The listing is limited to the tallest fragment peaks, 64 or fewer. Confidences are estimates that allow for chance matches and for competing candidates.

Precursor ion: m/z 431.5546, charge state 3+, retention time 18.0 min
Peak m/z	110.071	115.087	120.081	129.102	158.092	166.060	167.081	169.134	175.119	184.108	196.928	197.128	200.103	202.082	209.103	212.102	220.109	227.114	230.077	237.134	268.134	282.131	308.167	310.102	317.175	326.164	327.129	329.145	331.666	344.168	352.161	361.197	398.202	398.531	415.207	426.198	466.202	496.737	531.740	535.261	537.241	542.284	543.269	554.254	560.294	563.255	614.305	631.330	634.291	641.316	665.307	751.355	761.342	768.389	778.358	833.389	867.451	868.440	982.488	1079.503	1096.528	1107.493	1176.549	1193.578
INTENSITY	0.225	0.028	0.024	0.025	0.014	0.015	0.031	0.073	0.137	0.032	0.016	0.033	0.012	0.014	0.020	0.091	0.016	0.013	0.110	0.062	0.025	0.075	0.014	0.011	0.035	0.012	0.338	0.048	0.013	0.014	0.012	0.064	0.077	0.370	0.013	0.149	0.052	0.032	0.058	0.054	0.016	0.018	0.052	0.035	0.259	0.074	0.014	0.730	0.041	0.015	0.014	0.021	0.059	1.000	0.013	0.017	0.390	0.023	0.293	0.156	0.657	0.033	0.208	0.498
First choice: VPNDVHAQAWR, probability 99%
Modified residues: none; Calculated monoisotopic mass: 1291.6422 Da; Precursor mass error: -0.2 ppm; Source protein: Uncharacterized protein (SMACR_02040, A0A8S8ZXJ3); Position in protein: 12-22; Species: Sordaria macrospora
Assignments:
y1: 175.119
y2: 361.197
y4: 560.294
y5: 631.330
y6: 768.389
y7: 867.451
y8: 982.488
y9: 1096.528
y10: 1193.578
y10+++: 398.531
b2: 197.128
b4: 426.198
b6++: 331.666
y1-NH3: 158.092
y2-NH3: 344.168
y3-NH3: 415.207
y4-H2O: 542.284
y4-NH3: 543.269
y5-NH3: 614.305
y6-NH3: 751.355
y9-NH3: 1079.503
y10-NH3: 1176.549
a2: 169.134
a4: 398.202
internal-PN-CO: 184.108
internal-AQ: 200.103
internal-ND-CO: 202.082
internal-HA: 209.103
internal-PN: 212.102
internal-ND: 230.077
internal-VH: 237.134
internal-PND: 327.129
internal-NDV: 329.145
internal-DVH: 352.161
internal-NDVH: 466.202
internal-PNDVH: 563.255
internal-PNDVHA: 634.291
imm. H: 110.071

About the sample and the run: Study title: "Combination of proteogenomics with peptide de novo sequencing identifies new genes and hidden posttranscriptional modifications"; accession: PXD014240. Organism: Sordaria macrospora. Experimental condition: strain: R19027 (wild type); genotype: wild type; genome: PRJNA391581; material: mycelium; time: 7 days; medium: BMM liquid medium; method: trypsin digestion, pH 8. The digestion used trypsin.